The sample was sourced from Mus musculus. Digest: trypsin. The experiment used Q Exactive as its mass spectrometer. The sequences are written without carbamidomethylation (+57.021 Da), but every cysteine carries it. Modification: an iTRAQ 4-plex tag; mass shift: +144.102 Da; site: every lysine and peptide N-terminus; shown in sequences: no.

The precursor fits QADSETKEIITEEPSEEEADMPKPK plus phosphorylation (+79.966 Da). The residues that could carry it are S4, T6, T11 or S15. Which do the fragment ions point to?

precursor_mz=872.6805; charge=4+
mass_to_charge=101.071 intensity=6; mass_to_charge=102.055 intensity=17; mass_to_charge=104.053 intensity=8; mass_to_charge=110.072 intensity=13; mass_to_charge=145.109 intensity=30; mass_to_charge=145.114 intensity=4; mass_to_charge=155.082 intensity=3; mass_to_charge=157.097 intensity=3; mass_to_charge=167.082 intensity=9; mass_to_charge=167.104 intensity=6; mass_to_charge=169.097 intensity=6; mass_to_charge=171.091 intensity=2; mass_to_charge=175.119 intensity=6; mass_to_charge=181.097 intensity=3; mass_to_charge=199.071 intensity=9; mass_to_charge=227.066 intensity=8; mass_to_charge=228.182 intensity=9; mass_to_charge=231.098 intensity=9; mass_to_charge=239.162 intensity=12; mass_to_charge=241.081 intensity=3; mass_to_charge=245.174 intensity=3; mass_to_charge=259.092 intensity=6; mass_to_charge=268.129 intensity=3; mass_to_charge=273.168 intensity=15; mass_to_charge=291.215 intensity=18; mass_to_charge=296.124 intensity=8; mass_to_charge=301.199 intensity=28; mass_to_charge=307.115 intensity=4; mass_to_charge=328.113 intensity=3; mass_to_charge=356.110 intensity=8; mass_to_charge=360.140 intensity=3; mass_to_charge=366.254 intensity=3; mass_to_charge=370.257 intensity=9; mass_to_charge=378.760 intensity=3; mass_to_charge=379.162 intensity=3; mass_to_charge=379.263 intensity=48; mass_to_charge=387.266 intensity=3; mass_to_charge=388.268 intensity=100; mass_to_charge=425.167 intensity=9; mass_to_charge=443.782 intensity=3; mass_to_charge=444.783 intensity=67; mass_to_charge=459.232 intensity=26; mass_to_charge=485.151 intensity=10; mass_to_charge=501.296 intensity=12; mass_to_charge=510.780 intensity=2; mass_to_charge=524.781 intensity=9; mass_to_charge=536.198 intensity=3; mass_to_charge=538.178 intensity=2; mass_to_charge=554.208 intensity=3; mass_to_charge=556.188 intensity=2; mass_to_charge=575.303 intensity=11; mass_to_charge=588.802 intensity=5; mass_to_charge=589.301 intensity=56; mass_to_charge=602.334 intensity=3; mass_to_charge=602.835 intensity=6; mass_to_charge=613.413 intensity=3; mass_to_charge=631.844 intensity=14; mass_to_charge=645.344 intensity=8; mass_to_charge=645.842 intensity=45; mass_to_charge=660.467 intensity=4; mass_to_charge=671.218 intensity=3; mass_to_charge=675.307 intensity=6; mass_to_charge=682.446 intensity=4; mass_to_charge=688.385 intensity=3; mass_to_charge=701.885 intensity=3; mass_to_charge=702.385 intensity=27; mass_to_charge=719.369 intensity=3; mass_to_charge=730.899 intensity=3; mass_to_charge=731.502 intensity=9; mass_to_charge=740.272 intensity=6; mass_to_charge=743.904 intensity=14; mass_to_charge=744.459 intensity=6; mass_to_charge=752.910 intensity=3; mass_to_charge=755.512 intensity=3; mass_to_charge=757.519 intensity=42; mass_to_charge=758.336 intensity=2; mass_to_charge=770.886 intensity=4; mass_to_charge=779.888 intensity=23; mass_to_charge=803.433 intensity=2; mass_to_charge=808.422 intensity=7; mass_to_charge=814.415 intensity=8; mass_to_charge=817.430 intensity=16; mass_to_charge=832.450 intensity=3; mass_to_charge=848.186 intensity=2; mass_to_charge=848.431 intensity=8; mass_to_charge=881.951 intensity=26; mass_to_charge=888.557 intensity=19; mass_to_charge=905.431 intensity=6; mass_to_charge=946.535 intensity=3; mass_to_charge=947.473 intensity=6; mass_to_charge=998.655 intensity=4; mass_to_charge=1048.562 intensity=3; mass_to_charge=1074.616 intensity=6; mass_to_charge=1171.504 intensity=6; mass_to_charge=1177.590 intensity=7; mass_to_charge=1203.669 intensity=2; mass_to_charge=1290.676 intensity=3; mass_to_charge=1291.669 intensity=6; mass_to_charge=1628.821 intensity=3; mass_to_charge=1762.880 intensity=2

A modification at S15 accounts for b11(2+) at 752.910, b12(2+) at 817.430 and b13(2+) at 881.951, whereas one at T11 does not. Judged by b8(2+) at 589.301, b9(2+) at 645.842 and b10(2+) at 702.385, the fit is to S15 and not to T6. b8(2+) at 589.301, b9(2+) at 645.842 and b10(2+) at 702.385 can be matched with the modification on S15, but not with it on S4. site: S15 | peptide: QADSETKEIITEEPS(ph)EEEADMPKPK.

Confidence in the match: very high, 99%
Peak labels: y2 388.268 | y5(2+) 444.783 | b8(2+) 589.301 | y4(2+) 379.263 | b9(2+) 645.842 | y4 757.519 | intact tag 145.109 | b10(2+) 702.385 | b13(2+) 881.951 | b3 459.232 | y5 888.557 | y1 291.215 | immonium E 102.055 | b12(2+) 817.430 | b1 273.168 | b11-18(2+) 743.904 | internal MPK 501.296 | internal ET 231.098 | b7(2+) 524.781 | y2-18 370.257 | p-98(4+) isotope 848.431 | y12-98(2+) 814.415 | immonium M 104.053 | b8 1177.590 | b12-18(2+) 808.422 | immonium Q 101.071 | y7 1074.616 | internal EE 259.092 | b5 675.307 | y3 660.467 | y8(2+) 602.334 | b11(2+) 752.910 | internal TEE 360.140 | a1 245.174 | internal EE-18 241.081 | b9 1290.676 | p-98(4+) 848.186 | y8 1203.669